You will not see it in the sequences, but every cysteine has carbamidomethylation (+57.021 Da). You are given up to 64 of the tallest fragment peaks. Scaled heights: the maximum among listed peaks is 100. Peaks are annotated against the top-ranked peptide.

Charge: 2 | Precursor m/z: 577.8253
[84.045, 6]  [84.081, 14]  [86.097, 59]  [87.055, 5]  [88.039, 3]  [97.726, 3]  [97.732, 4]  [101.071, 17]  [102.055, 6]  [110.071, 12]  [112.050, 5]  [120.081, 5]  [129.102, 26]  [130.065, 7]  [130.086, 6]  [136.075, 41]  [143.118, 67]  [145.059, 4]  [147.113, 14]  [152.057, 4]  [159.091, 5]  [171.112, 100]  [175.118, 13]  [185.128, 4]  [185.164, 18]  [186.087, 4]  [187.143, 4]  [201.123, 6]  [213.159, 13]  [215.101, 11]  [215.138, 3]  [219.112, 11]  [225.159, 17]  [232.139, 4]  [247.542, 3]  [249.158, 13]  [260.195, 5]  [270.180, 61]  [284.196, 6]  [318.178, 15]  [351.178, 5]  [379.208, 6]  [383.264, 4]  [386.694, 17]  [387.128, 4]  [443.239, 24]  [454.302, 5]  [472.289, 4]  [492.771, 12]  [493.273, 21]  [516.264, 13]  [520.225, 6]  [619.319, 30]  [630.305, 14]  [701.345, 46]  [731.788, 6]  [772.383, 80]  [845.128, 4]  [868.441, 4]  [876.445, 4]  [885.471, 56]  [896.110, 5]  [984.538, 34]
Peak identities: 171.11 is b2 | 772.38 is y7 | 143.12 is a2 | 270.18 is b3 | 86.10 is L/I immonium | 885.47 is y8 | 701.35 is y6 | 984.54 is y9 | 443.24 is y8^2+ | 185.16 is internal VL-28 | 386.69 is y7^2+ | 630.31 is y5 | 175.12 is y1 | 213.16 is internal VL | 516.26 is y4 | 492.77 is y9^2+ | 110.07 is H immonium | 284.20 is internal VLA | 379.21 is y3 | 454.30 is b5 | 120.08 is F immonium | 351.18 is y6^2+ | 87.06 is N immonium | 383.26 is b4 | 868.44 is y8-17 | 185.13 is internal LA | 186.09 is internal AN | 232.14 is y2
Suggested sequence: AVVLAANHFGR
Est. probability: 0.99
Formula: C52H83N17O13 | Precursor mass error: +0.4 ppm | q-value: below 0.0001 | Source protein: NAD(P) transhydrogenase, mitochondrial (NNT, Q13423) | Observed mass: 1153.636 Da

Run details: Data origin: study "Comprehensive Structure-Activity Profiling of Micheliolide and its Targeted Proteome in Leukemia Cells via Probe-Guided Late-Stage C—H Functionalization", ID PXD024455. Source species: Homo sapiens. The sample: strain: M9-ENL1; material: cell lysate; extract: neutravidin pull-down with biotinylated micheliolide probe. The protease used was trypsin. Instrument = Q Exactive Plus; fragmentation = HCD.